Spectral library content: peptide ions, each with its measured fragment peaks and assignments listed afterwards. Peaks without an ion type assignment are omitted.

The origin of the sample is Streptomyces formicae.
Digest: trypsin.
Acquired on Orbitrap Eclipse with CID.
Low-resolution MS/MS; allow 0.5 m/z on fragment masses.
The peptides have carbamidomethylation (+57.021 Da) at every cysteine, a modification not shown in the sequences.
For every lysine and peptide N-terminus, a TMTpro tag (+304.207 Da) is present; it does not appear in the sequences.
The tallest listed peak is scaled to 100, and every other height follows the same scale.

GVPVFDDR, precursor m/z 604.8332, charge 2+
175.07	7	y1
273.12	3	y2-NH3
290.11	49	y2
362.21	3	b1
405.13	1	y3
433.24	3	a2
461.24	22	b2
595.85	4	prec-H2O++
657.44	9	b4
748.36	12	y6
804.53	5	b5
919.57	100	b6
920.65	3	b6 iso1
1034.58	27	b7
1035.52	2	b7 iso1
Conf.: almost certain, 99%

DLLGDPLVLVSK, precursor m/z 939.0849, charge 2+
420.25	12	b1
451.34	19	y1
538.38	26	y2
618.40	17	a3
646.46	17	b3
750.54	28	y4
818.51	100	b5
819.53	12	b5 iso1
849.56	12	y5
1028.66	14	b7
1029.55	11	b7 iso1
1059.78	88	y7
1060.73	16	y7 iso1
1127.66	31	b8
1231.77	22	y9
1240.75	26	b9
1339.82	24	b10
1344.88	9	y10
1457.91	11	y11
Conf.: almost certain, 99%

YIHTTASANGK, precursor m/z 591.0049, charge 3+
410.30	27	b4++
451.30	17	y1
451.82	38	b5-H2O++
460.78	22	b5++
487.28	66	b6-H2O++
496.31	85	b6++
508.36	67	y2
509.25	9	y2 iso1
539.83	53	b7++
566.30	100	b8-H2O++
575.35	36	b8++
581.31	6	b2
585.08	45	prec-H2O+++
622.40	90	y3
623.37	29	y3 iso1
632.35	52	b9++
660.83	19	b10++
693.47	31	y4
694.46	9	y4 iso1
718.44	18	b3
719.46	4	b3 iso1
780.52	47	y5
781.48	11	y5 iso1
819.47	6	b4
851.52	18	y6
952.53	11	y7
991.50	4	b6
Conf.: almost certain, 99%

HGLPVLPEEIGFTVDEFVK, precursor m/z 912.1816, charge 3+
451.16	55	y1
550.45	49	y2
551.39	20	y2 iso1
612.42	16	b3
638.88	24	b9++
697.41	38	y3
808.55	23	b5
826.47	28	y4
847.99	17	b13++
921.61	36	b6
941.52	29	y5
1019.62	30	b16++
1040.56	19	y6
1093.55	100	b17++
1141.65	37	y7
1142.67	65	b18++
Conf.: almost certain, 99%

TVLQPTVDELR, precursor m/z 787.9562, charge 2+
271.16	2	y2-NH3
288.23	23	y2
378.27	2	a1
399.20	4	y3-H2O
406.27	22	b1
417.23	41	y3
418.33	2	y3 iso1
477.37	4	a2
487.37	6	b2-H2O
505.32	28	b2
515.25	5	y4-NH3
532.33	7	y4
590.36	2	a3
618.46	38	b3
631.43	3	y5
714.37	8	y6-H2O
718.49	9	a4
732.47	3	y6
746.53	100	b4
747.48	7	b4 iso1
778.91	31	prec-H2O++
811.53	2	y7-H2O
812.47	4	y7-NH3
829.46	73	y7
830.44	9	y7 iso1
843.51	2	b5
926.54	2	b6-H2O
939.53	3	y8-H2O
940.54	14	y8-NH3
944.62	9	b6
957.53	22	y8
958.58	3	y8 iso1
1025.75	3	b7-H2O
1043.69	12	b7
1070.60	49	y9
1071.59	5	y9 iso1
1158.68	69	b8
1159.63	9	b8 iso1
1169.69	49	y10
1170.64	7	y10 iso1
1269.69	3	b9-H2O
1270.78	14	b9-NH3
1287.71	43	b9
1288.66	6	b9 iso1
1400.83	20	b10
1401.82	6	b10 iso1
Conf.: almost certain, 99%

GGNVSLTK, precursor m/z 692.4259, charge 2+
362.27	14	b1
419.21	7	b2
451.31	51	y1
533.34	35	b3
552.37	82	y2
604.38	23	a4
632.43	78	b4
633.29	9	b4 iso1
665.43	42	y3
666.29	9	y3 iso1
683.41	86	prec-H2O++
719.42	40	b5
752.52	100	y4
753.33	13	y4 iso1
832.53	55	b6
851.55	16	y5
933.55	62	b7
934.41	6	b7 iso1
965.61	16	y6
1022.60	23	y7
Conf.: almost certain, 99%